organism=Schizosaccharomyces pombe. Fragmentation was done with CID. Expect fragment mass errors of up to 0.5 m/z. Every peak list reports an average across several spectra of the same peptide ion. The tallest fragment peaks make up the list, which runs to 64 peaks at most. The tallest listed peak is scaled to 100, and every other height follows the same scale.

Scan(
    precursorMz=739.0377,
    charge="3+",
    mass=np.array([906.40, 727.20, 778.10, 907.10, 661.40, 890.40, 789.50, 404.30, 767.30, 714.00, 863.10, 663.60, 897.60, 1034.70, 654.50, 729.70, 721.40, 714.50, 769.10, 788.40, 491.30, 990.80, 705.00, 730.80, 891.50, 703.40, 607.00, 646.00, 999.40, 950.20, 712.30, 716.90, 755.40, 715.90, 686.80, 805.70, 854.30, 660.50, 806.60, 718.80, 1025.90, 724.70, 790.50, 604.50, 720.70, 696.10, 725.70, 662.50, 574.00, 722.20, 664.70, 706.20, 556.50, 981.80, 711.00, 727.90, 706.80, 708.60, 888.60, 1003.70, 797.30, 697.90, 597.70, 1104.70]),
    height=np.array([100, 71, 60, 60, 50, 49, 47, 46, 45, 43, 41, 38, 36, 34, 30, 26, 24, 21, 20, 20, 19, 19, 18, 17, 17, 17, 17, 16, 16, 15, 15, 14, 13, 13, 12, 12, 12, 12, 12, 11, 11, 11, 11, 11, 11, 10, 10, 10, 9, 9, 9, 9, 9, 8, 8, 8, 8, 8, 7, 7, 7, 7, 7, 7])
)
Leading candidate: ALCDIFM[+15.9949]SVTDITKIENGTK
Assignment confidence: 0.90
Alternative assignments: -
Modified residues: oxidation on M7; Bond coverage: 7 of 19; Protein: Cullin-associated NEDD8-dissociated protein 1 (knd1, Q9P3A8); Residues: 640-659
Ions assigned: 661.40 y6, 789.50 y7, 890.40 y8, 1003.70 y9, 703.40 y13 2+, 907.10 y16 2+, 897.60 b8, 607.00 b11 2+, 663.60 b12 2+, 714.00 b13 2+, 778.10 b14 2+, 597.70 b11-H2O 2+, 654.50 b12-H2O 2+, 705.00 b13-H2O 2+, 662.50 y6 13C, 790.50 y7 13C, 891.50 y8 13C